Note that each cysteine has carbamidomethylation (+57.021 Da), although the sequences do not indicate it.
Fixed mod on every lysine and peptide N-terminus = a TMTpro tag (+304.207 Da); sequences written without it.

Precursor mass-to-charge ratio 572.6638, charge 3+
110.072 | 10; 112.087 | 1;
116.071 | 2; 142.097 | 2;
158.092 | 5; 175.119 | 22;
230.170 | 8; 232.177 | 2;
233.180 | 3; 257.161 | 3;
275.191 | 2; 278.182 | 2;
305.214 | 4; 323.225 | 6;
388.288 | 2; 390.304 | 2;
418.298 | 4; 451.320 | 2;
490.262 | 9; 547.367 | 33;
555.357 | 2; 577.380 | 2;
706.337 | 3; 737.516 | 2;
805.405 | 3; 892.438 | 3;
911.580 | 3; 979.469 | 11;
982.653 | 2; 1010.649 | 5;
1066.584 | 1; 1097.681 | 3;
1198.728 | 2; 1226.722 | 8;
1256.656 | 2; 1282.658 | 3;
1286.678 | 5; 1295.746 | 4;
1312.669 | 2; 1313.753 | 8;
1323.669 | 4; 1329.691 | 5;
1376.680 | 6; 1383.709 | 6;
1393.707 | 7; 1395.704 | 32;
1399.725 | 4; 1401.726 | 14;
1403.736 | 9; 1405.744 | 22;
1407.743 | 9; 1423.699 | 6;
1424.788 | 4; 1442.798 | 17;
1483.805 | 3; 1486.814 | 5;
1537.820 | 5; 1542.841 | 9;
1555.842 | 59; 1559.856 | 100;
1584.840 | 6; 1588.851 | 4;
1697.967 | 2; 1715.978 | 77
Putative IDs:
1. KSSVSESEVR (0.99)
Elemental formula: C60[13C]14H128N16[15N]4O25; Calculated monoisotopic mass: 1714.9711 Da; Intensity explained: 33%; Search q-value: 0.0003; Source protein: non-specific serine/threonine protein kinase (SPEG, A0A9F5IYB1); Organism: Python bivittatus; Order not shown by the fragments: none
Fragment annotation:
112.087  imm. R-NH3
158.092  y_1-NH3
175.119  y_1
257.161  y_2-NH3
305.214  tag ion
490.262  y_4
706.337  y_6
737.516  b_1
805.405  y_7
892.438  y_8
911.580  b_3
979.469  y_9
982.653  a_4
1010.649  b_4
1097.681  b_5
1198.728  a_6
1226.722  b_6
1295.746  b_7-H2O
1313.753  b_7
1424.788  b_8-H2O
1442.798  b_8
1715.978  prec

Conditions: Species: Python bivittatus. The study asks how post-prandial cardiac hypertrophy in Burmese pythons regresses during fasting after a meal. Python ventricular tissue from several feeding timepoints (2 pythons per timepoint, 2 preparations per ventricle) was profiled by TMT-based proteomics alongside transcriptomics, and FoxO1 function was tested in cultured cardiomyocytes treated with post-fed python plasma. Sample details: material: heart ventricle tissue; mixed: pooled feeding timepoints (TMT multiplex). Proteolytic enzyme: trypsin. Acquired on Q Exactive HF-X. Note that fragments of known charge are reported as if singly charged.